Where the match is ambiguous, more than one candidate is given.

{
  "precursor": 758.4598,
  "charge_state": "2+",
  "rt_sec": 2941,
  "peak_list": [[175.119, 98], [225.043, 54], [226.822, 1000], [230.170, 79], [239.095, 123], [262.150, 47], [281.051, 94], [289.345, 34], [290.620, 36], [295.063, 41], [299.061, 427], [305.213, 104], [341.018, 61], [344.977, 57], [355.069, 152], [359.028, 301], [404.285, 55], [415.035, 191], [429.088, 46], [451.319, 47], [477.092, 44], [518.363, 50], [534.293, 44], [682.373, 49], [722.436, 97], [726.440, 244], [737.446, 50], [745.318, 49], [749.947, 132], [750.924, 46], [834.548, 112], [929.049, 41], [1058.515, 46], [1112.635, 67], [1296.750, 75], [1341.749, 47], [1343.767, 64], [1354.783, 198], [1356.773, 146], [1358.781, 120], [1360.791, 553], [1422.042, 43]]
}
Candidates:
* (+304.21)-VYDNLK(+304.21)R (confidence 0.75)
Observed mass: 1514.905 Da
Assignments: y1 = 175.119, intact tag = 305.213, b1 = 404.285, b3 = 682.373, precursor-NH3²⁺ = 749.947, y4 = 834.548, y6 = 1112.635

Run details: Digest: trypsin. Measurements were performed with Orbitrap Fusion Lumos as the instrument.